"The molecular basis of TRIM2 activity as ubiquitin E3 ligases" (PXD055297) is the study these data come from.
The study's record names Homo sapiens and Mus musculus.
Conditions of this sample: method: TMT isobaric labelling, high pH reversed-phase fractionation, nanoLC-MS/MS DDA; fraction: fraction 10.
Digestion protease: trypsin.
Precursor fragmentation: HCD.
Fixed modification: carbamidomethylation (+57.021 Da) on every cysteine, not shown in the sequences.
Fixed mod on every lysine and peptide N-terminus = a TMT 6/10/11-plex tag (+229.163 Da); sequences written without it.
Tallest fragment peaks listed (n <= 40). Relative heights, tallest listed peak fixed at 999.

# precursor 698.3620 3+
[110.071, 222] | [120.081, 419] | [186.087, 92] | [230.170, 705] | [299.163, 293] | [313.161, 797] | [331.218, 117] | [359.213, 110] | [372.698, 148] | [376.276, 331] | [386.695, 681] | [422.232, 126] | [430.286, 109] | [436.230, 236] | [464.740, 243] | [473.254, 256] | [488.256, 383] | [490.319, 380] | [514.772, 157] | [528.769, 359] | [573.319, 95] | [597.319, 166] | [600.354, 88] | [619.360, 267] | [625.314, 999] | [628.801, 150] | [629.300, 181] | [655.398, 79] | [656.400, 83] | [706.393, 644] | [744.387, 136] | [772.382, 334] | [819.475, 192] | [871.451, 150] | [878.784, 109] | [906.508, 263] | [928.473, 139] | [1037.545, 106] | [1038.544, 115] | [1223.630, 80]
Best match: EEHFVGQMSLSENK (confidence 0.99)
Matched intensity: 85%; Bonds covered: 13 of 13; Organism: Mus musculus
Explained peaks:
mz,ion
376.276,y(1)
490.319,y(2)
619.360,y(3)
706.393,y(4)
819.475,y(5)
906.508,y(6)
1037.545,y(7)
359.213,b(1)
488.256,b(2)
625.314,b(3)
313.161,b(3)++
772.382,b(4)
386.695,b(4)++
871.451,b(5)
436.230,b(5)++
928.473,b(6)
464.740,b(6)++
528.769,b(7)++
628.801,b(9)-H2O++
331.218,a(1)
597.319,a(3)
744.387,a(4)
186.087,internal GQ
110.071,Imm-H
120.081,Imm-F
230.170,tag ion
629.300,b(9)-H2O++ 13C
1038.544,y(7) 13C